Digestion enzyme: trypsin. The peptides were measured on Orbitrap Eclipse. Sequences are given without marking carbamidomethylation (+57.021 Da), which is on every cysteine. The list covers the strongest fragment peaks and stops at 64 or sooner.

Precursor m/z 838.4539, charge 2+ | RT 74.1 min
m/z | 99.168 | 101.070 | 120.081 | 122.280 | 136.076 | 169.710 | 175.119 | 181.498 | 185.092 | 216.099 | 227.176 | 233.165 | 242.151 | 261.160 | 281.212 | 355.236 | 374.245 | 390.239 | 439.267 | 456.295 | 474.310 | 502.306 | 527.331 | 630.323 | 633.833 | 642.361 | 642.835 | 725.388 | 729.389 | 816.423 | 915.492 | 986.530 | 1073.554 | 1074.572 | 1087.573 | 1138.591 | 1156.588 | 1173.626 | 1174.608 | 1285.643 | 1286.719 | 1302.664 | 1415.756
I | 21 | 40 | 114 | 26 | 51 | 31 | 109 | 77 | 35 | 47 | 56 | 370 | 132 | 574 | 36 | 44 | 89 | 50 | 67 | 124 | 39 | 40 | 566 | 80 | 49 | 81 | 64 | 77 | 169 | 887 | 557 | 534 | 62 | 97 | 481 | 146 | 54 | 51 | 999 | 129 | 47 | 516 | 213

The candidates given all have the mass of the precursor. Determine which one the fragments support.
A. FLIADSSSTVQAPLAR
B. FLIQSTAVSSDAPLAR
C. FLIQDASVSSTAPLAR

Which one? B, FLIQSTAVSSDAPLAR. In terms of matched b and y ions, the counts are 7 for A, 15 for B and 9 for C.

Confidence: 0.99
Matched peaks: 175.119: y1, 456.295: y4, 527.331: y5, 642.361: y6, 729.389: y7, 816.423: y8, 915.492: y9, 986.530: y10, 1087.573: y11, 1174.608: y12, 1302.664: y13, 1415.756: y14, 261.160: b2, 374.245: b3, 502.306: b4, 439.267: y4-NH3, 1156.588: y12-H2O, 1285.643: y13-NH3, 642.835: y13-H2O^2+, 233.165: a2, 474.310: a4, 216.099: int(QS), 227.176: int(LI), 242.151: int(IQ), 355.236: int(LIQ), 101.070: imm Q, 120.081: imm F